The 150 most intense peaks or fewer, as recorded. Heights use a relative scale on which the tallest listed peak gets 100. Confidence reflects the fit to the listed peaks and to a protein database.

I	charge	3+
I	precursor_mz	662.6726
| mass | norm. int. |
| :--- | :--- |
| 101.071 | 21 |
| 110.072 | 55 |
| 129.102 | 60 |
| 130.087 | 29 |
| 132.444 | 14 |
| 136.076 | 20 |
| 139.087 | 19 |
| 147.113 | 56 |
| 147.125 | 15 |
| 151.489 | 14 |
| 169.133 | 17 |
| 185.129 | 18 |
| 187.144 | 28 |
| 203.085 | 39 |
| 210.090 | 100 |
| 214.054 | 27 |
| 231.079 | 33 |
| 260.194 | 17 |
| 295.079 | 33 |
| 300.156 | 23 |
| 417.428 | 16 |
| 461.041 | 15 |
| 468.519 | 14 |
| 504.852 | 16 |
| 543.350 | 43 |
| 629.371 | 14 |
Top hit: M(+15.99)M(+15.99)TLLDALAQHADPVSLK (toss-up)
Neutral mass: 1984.996 Da
Assignments: 129.102 is y1-H2O, 147.113 is y1, 110.072 is imm. H, 543.350 is y5, 231.079 is b2-CH4SO, 295.079 is b2, 130.087 is y1-NH3, 300.156 is internal LDA, 101.071 is imm. Q, 260.194 is y2

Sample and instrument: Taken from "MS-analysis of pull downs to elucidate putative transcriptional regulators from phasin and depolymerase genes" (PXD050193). The sample comes from Cupriavidus necator H16. The sample: strain: Re2058/pCB113 (derived from H16); material: promoter pull-down eluate from crude protein extract; medium: mineral salts medium with canola oil and urea; treatment: promoter DNA pull-down. Proteins were subjected to digestion with trypsin. The data come from Q Exactive HF. Charge deconvolution was applied to those fragments whose charge was readable.